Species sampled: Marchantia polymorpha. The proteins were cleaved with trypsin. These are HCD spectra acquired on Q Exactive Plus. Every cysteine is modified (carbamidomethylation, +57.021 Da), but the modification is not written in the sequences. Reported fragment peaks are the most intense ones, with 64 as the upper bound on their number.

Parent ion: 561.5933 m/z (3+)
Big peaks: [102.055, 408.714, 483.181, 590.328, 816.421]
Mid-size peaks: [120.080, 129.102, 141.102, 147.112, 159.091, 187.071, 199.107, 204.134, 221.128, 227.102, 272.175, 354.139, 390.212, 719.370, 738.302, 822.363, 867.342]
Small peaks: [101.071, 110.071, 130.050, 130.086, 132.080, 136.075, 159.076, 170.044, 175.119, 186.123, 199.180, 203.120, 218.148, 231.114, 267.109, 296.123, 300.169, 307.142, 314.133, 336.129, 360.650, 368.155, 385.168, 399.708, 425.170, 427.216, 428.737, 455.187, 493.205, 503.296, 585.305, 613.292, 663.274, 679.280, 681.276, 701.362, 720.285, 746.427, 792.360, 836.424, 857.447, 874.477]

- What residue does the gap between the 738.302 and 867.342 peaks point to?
  The gap amounts to 129.040; the matching residue is glutamate (E) at residue mass 129.043.

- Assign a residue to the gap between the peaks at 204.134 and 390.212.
  For a gap of 186.078, the match is tryptophan (W), with residue mass 186.079.

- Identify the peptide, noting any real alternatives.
  DTHEPTGEPESLWGK [very strong]

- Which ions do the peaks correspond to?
  102.055 (immonium E), 110.071 (immonium H), 129.102 (y1-H2O), 130.086 (y1-NH3), 147.112 (y1), 159.076 (TG internal), 159.091 (immonium W), 186.123 (y2-H2O), 187.071 (GE internal), 199.107 (PT internal), 204.134 (y2), 227.102 (EP internal), 267.109 (HE internal), 272.175 (LW-CO internal), 296.123 (PES-H2O internal), 300.169 (LW internal), 314.133 (PES internal), 336.129 (b3-H2O), 354.139 (b3), 360.650 (b7-H2O++), 368.155 (THE internal), 385.168 (EPTG internal), 390.212 (y3), 399.708 (y7-H2O++), 408.714 (y7++), 425.170 (b8-H2O++), 427.216 (PESL internal), 455.187 (a4), 483.181 (b4), 503.296 (y4), 590.328 (y5), 613.292 (PESLW internal), 663.274 (b6-H2O), 681.276 (b6), 701.362 (y6-H2O), 719.370 (y6), 720.285 (b7-H2O), 738.302 (b7), 816.421 (y7), 867.342 (b8)

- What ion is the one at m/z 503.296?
  The signal at m/z 503.296 corresponds to y4, namely the last 4 residues (LWGK), charge 1+.